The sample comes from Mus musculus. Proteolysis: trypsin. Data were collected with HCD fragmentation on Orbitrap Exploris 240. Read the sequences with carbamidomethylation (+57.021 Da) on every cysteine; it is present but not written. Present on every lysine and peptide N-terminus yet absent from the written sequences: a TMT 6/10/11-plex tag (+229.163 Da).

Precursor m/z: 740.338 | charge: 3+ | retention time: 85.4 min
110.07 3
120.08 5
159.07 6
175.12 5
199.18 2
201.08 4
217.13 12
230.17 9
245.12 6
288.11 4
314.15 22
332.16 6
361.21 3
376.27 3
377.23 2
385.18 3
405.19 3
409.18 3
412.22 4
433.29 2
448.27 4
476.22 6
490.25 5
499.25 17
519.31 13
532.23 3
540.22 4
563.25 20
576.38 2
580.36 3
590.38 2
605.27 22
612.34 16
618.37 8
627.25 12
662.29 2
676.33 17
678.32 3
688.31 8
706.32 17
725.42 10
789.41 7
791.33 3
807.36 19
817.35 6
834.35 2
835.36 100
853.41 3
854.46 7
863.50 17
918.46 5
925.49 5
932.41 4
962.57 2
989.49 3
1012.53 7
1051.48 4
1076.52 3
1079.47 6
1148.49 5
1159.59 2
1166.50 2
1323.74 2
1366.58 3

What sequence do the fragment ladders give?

The precursor appears at m/z 740.338 with charge 3+; its neutral mass is 2217.992 Da.

y-ion ladder, read starting at the C-terminus, from H2O plus a proton (19.018):
y1 175.12: +156.10 = R
y? 540.22: +365.10 = unidentified residues
y? 627.25: +87.03 = S
y? 853.41: +226.16 = a mass that would fit L/I + L/I
Going from the last y ion to the whole peptide (MH+): 1365.59 = unidentified residues

b ladder, read from the N-terminal end, beginning with a proton (1.007):
b1 361.21: +360.20 = M with the terminal +229.16
b2 490.25: +129.04 = E
b3 605.27: +115.02 = D
b4 706.32: +101.05 = T
b5 835.36: +129.04 = E
b6 932.41: +97.05 = P
b7 1079.47: +147.06 = F
b8 1166.50: +87.03 = S
b10 1366.58: +200.08 = a gap that may be A + E (this step gives no order)

Result: MEDTEPFS[200.08][226.16]S[365.10]R, incomplete where a mass is shown.

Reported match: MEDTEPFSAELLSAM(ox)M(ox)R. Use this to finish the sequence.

- AE: calculated 200.080, observed 200.08
- LL: calculated 226.168, observed 226.16
- AM(ox)M(ox): calculated 365.108, observed 365.10
Total: 2218.016 Da calculated, 2217.992 Da from the precursor.

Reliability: 0.99
Ion assignments:
b5+ 835.36
int. PFS-H2O 314.15
b3+ 605.27
y5-CH4SO+ 563.25
a5+ 807.36
b4+ 706.32
y6-CH4SO+ 676.33
int. PF-CO 217.13
y5+ 627.25
whole tag 230.17
b4-H2O+ 688.31
y7-CH4SO+ 789.41
b5-H2O+ 817.35
b7+ 1079.47
int. PFS 332.16
int. SA 159.07
int. PF 245.12
y4-CH4SO+ 476.22
imm. F 120.08
y8-CH4SO+ 918.46
y1+ 175.12
b2+ 490.25
b8-H2O+ 1148.49
int. SAE 288.11
y4+ 540.22
int. AE 201.08
b6+ 932.41
a7+ 1051.48
a4+ 678.32
y10-CH4SO+ 1076.52
b1+ 361.21
b10+ 1366.58
y9-CH4SO+ 989.49
y3-CH4SO+ 405.19
int. PFSAE 532.23
y7+ 853.41
b8+ 1166.50
Another precursor seems to contribute: FAAVPSVFGK/2 at m/z 740.94, with y1+ 376.27, y2+ 433.29, b2+ 448.27, b3+ 519.31, y3+ 580.36, b4+ 618.37, y6+ 863.50, y7+ 962.57